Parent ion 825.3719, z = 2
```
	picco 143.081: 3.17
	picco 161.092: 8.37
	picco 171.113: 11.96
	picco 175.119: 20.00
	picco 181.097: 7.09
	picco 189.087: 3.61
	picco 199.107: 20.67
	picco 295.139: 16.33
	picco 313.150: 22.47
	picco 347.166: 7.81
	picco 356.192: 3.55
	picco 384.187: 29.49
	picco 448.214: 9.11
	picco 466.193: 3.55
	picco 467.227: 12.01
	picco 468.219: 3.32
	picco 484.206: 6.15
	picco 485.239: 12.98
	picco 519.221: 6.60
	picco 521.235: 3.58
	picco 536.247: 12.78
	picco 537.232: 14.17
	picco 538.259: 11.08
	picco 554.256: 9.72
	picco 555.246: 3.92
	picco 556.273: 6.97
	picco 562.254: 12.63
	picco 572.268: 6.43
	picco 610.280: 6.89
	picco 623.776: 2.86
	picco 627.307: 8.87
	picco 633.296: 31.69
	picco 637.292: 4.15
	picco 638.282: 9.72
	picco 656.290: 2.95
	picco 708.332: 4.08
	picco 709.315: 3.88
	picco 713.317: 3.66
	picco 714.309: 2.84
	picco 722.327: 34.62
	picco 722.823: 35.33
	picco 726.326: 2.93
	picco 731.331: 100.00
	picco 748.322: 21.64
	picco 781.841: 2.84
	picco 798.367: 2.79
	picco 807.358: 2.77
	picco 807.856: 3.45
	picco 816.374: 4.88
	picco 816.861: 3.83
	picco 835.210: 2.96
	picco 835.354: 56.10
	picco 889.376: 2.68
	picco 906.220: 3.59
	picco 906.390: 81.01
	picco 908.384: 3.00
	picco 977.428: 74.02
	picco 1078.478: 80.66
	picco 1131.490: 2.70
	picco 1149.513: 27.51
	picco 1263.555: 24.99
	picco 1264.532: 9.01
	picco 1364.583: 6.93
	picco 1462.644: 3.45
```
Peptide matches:
1) STPTNATAASDANTGDR: almost certain, 99%
Modifications: none; Error: +0.2 ppm; Matched intensity: 83%; Cleavages seen: 13 of 16; Observed mass: 1648.729 Da; Order not shown by the fragments: S1-T2, P3-T4, G15-D16
Fragment ions:
y1 +R: 175.12
y3 +GD: 347.17
y4 +T: 448.21
y5 +N: 562.25
y6 +A: 633.30
y7 +D: 748.32
y8 +S: 835.35
y9 +A: 906.39
y10 +A: 977.43
y11 +T: 1078.48
y12 +A: 1149.51
y13 +N: 1263.56
y15++ +PT: 731.33
b2 +ST: 189.09
b6: 572.27
y15-H2O++: 722.33
y15-NH3++: 722.82
b5-NH3: 484.21
b6-H2O: 554.26
b6-NH3: 555.25
b7-NH3: 656.29
b9-NH3: 798.37
a2: 161.09
prec-NH3++: 816.86
int AA: 143.08
int TP-CO: 171.11
int TP-H2O: 181.10
int TP: 199.11
int PTN-H2O: 295.14
int PTN: 313.15
int PTNA: 384.19
int PTNAT: 485.24
int PTNATA: 556.27

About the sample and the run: Species sampled: Homo sapiens. Recorded for this sample: extract: multidrug inhibitor bead kinase enrichment; method: 2 m monolithic silica-C18 column, Q Exactive. Fragmentation = HCD.